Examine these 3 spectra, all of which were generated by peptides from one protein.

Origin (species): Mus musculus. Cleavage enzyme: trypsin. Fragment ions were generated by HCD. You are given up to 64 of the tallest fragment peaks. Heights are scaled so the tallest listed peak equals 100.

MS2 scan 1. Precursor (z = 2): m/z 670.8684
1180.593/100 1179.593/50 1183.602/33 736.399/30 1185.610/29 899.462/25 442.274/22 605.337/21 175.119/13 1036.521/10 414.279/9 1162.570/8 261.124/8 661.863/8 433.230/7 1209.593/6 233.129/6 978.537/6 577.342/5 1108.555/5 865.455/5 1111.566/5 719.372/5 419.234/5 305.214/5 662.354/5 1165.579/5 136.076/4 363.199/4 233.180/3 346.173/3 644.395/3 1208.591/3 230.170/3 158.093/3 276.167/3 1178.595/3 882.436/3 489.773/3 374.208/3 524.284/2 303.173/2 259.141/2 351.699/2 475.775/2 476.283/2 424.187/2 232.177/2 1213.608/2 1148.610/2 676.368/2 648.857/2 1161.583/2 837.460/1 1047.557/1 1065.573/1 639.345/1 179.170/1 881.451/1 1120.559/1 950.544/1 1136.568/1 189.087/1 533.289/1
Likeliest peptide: (+304.21)-HYPYISTR
Reliability: 99%
Peak annotations: 736.399 is y(6) | 899.462 is y(7) | 442.274 is b(1) | 605.337 is b(2) | 175.119 is y(1) | 414.279 is a(1) | 661.863 is precursor-H2O 2+ | 433.230 is b(4) 2+ | 978.537 is b(5) | 577.342 is a(2) | 865.455 is b(4) | 719.372 is y(6)-NH3 | 305.214 is whole tag | 662.354 is precursor-NH3 2+ | 136.076 is imm. Y | 363.199 is y(3) | 346.173 is y(3)-NH3 | 158.093 is y(1)-NH3 | 276.167 is y(2) | 882.436 is y(7)-NH3 | 489.773 is b(5) 2+ | 374.208 is internal PYI | 524.284 is b(6)-H2O 2+ | 259.141 is y(2)-NH3 | 476.283 is y(4) | 424.187 is internal YPY | 1148.610 is b(7)-H2O | 837.460 is a(4) | 1047.557 is b(6)-H2O | 1065.573 is b(6) | 639.345 is y(5) | 881.451 is y(7)-H2O | 950.544 is a(5) | 533.289 is b(6) 2+

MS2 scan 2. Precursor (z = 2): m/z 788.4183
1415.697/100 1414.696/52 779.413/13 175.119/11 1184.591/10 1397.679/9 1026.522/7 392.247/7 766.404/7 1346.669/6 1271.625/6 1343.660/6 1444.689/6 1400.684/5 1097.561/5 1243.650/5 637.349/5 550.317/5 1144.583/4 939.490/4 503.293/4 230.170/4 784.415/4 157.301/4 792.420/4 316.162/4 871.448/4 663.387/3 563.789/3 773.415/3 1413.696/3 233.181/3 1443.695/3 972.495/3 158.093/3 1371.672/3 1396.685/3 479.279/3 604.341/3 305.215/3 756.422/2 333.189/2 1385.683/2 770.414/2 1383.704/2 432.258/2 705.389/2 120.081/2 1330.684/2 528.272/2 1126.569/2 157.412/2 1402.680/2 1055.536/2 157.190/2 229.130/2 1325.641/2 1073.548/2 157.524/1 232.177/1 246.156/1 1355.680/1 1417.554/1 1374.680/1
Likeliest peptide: (+304.21)-SSASFSTTAVSAR
Reliability: 99%
Peak annotations: 779.413 is precursor-H2O 2+ | 175.119 is y(1) | 1184.591 is y(12) | 1026.522 is y(10) | 392.247 is b(1) | 766.404 is b(5)-H2O | 1097.561 is y(11) | 1243.650 is b(10) | 637.349 is b(4) | 550.317 is b(3) | 1144.583 is b(9) | 939.490 is y(9) | 503.293 is y(5) | 784.415 is b(5) | 792.420 is y(8) | 316.162 is y(3)-NH3 | 871.448 is b(6) | 972.495 is b(7) | 158.093 is y(1)-NH3 | 479.279 is b(2) | 604.341 is y(6) | 305.215 is whole tag | 756.422 is a(5) | 333.189 is y(3) | 1383.704 is b(12)-H2O | 432.258 is y(4) | 705.389 is y(7) | 120.081 is imm. F | 1330.684 is b(11) | 1126.569 is b(9)-H2O | 1055.536 is b(8)-H2O | 229.130 is y(2)-NH3 | 1073.548 is b(8) | 246.156 is y(2)

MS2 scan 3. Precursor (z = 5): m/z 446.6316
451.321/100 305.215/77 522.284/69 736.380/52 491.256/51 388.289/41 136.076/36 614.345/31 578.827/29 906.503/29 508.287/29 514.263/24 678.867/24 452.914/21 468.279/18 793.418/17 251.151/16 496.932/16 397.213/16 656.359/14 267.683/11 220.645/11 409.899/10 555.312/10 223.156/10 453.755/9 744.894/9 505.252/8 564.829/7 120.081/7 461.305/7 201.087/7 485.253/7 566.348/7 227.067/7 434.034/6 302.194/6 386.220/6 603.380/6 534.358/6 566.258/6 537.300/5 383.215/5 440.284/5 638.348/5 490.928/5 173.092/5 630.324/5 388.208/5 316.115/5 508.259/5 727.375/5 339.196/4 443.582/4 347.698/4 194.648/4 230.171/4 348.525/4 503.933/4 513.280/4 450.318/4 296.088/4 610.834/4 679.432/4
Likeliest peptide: (+304.21)-YSTHLHLAEDC(+57.02)M(+15.99)K(+304.21)
Reliability: 99%
Peak annotations: 451.321 is y(1) | 305.215 is whole tag | 522.284 is b(6) 2+ | 736.380 is b(10) 2+ | 491.256 is b(10) 3+ | 136.076 is imm. Y | 614.345 is b(8) 2+ | 578.827 is b(7) 2+ | 906.503 is b(5) | 678.867 is b(9) 2+ | 452.914 is b(9) 3+ | 468.279 is b(1) | 793.418 is b(4) | 251.151 is internal HL | 397.213 is b(4) 2+ | 656.359 is b(3) | 409.899 is b(8) 3+ | 555.312 is b(2) | 223.156 is internal HL-CO | 453.755 is b(5) 2+ | 201.087 is internal AE | 386.220 is b(7) 3+ | 534.358 is y(2)-CH4SO | 537.300 is b(2)-H2O | 440.284 is a(1) | 638.348 is b(3)-H2O | 173.092 is internal AE-CO | 388.208 is b(4)-H2O 2+ | 316.115 is internal AED | 727.375 is b(10)-H2O 2+ | 348.525 is b(6) 3+ | 513.280 is b(6)-H2O 2+

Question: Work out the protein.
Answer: Syntaxin-binding protein 1 (Stxbp1, O08599).

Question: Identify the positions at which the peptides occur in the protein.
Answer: YSTHLHLAEDCMK (344-356), HYPYISTR (498-505), SSASFSTTAVSAR (506-518).

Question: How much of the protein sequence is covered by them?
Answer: 6% of the protein: 34 of 594 residues.